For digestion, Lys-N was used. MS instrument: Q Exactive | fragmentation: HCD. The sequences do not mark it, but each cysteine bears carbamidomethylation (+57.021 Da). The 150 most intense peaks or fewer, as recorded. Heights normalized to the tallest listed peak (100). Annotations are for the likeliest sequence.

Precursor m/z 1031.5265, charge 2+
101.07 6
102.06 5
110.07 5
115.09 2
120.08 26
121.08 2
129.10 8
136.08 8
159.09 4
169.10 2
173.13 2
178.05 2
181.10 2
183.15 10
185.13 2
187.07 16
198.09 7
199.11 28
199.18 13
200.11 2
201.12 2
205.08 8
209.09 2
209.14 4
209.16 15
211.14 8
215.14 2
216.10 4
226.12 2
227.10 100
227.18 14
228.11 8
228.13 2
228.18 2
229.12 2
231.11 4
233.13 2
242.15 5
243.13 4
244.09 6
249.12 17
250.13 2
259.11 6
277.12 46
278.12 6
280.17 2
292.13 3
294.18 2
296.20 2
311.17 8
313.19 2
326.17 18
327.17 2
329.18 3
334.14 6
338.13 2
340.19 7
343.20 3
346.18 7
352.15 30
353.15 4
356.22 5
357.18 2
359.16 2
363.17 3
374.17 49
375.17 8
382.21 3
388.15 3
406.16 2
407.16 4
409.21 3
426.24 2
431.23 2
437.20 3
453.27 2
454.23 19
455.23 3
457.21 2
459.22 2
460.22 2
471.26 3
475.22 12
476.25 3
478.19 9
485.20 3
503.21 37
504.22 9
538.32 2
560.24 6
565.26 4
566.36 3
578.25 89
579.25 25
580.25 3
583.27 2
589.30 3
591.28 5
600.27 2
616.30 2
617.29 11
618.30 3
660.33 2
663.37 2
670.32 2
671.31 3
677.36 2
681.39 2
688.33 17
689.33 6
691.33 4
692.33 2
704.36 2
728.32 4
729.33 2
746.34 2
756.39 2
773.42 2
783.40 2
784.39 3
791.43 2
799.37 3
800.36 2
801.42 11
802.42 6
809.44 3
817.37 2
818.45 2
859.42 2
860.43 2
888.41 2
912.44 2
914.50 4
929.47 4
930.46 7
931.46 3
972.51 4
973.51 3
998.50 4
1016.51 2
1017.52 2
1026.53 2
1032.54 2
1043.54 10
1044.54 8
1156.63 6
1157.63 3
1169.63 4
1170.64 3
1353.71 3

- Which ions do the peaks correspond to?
  205.08 y2+, 352.15 y3+, 578.25 y5+, 691.33 y6+, 227.18 b2+, 356.22 b3+, 453.27 b4+, 566.36 b5+, 681.39 b6+, 809.44 b7+, 972.51 b8+, 1043.54 b9+, 1156.63 b10+, 187.07 y2-H2O+, 334.14 y3-H2O+, 560.24 y5-H2O+, 888.41 y8-H2O+, 663.37 b6-H2O+, 791.43 b7-H2O+, 1353.71 b12-H2O+, 199.18 a2+, 311.17 internal-IQS-H2O, 313.19 internal-AIQ, 326.17 internal-PID, 329.18 internal-IQS, 340.19 internal-LEP, 357.18 internal-IDQ, 363.17 internal-QYA, 374.17 internal-PEF, 388.15 internal-EFE-H2O, 406.16 internal-EFE, 407.16 internal-DQY, 426.24 internal-QSLP, 454.23 internal-PIDQ, 476.25 internal-QYAI, 478.19 internal-DQYA, 503.21 internal-PEFE, 617.29 internal-PIDQY, 688.33 internal-PIDQYA, 101.07 imm. Q, 102.06 imm. E, 120.08 imm. F, 136.08 imm. Y, 121.08 imm. F isotope, 228.18 b2+ isotope, 327.17 internal-PID isotope, 353.15 y3+ isotope, 375.17 internal-PEF isotope, 455.23 internal-PIDQ isotope, 504.22 internal-PEFE isotope, 579.25 y5+ isotope, 580.25 y5+ 2nd isotope, 618.30 internal-PIDQY isotope, 689.33 internal-PIDQYA isotope, 692.33 y6+ isotope, 973.51 b8+ isotope, 1044.54 b9+ isotope, 1157.63 b10+ isotope

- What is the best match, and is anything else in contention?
    LLEPIDQYAIQSLPEFEG | 0.99

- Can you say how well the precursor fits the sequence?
  Calculated m/z 1031.5226 implies an error of +3.8 ppm.

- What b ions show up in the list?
  b2, b3, b4, b5, b6, b7, b8, b9 and b10.

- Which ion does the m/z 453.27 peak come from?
  m/z 453.27 is b4+: the first 4 residues (LLEP), charge 1+.

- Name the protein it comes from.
  HATPase_c domain-containing protein (A0A1I8IB98), residues 566 to 583 (other genes whose proteins hold it: 9).